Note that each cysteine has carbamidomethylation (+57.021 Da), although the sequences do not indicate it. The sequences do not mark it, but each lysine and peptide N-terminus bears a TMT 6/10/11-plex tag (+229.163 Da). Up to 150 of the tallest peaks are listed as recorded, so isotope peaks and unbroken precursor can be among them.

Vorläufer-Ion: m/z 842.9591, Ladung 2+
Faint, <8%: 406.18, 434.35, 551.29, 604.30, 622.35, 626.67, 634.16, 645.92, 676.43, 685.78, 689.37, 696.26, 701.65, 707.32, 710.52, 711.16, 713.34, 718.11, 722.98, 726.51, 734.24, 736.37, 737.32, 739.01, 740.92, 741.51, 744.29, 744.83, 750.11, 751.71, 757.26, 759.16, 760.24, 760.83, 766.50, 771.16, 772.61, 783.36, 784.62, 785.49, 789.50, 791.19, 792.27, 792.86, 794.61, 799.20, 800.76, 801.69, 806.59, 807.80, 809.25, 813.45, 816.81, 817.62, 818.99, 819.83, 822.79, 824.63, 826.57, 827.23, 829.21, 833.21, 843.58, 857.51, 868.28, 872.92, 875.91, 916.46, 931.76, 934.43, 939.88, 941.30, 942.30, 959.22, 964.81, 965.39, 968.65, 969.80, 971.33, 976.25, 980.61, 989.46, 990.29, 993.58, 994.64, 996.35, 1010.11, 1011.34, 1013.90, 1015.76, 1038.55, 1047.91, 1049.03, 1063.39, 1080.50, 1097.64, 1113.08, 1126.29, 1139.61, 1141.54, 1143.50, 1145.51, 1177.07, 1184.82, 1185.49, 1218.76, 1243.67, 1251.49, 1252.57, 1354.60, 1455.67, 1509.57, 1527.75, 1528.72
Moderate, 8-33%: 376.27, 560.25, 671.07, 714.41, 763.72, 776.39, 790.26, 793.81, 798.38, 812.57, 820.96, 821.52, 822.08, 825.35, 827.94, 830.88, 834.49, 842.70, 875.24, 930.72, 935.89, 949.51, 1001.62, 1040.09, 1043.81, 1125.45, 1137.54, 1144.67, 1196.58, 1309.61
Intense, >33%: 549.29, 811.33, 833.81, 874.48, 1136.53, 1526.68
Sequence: GFDFDGQEALK (confidence 99%)
Mods: only the fixed ones
Chemical formula: C71[13C]8H119N15[15N]2O23
Calculated monoisotopic mass: 1683.8874 Da
Intensity explained: 31%
Cleavages seen: 8 of 10
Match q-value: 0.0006
Measured neutral mass: 1683.904 Da
Order not fixed by the main ion series: G1-D3
Fragment annotation: y1 at 376.27, a2 at 406.18, b3 at 549.29, y4 at 689.37, b4 at 696.26, b5 at 811.33, prec-H2O++ at 833.81, b6 at 868.28, y6 at 874.48, y7 at 989.46, y7 M+1 at 990.29, b7 at 996.35, b8 at 1125.45, b8 M+1 at 1126.29, y8 at 1136.53, y8 M+1 at 1137.54, b9 at 1196.58, b10 at 1309.61

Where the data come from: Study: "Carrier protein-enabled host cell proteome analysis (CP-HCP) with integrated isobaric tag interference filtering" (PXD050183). The sample was obtained from Escherichia coli. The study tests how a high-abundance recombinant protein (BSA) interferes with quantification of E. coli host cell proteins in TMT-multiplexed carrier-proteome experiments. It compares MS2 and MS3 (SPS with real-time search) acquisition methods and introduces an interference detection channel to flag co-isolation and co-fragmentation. Conditions of this sample: strain: DH5-alpha; material: cell lysate digest; medium: LB broth. The peptides come from proteins digested with trypsin. Spectra were recorded on Orbitrap Fusion using CID fragmentation. Expect fragment mass errors of up to 0.5 m/z.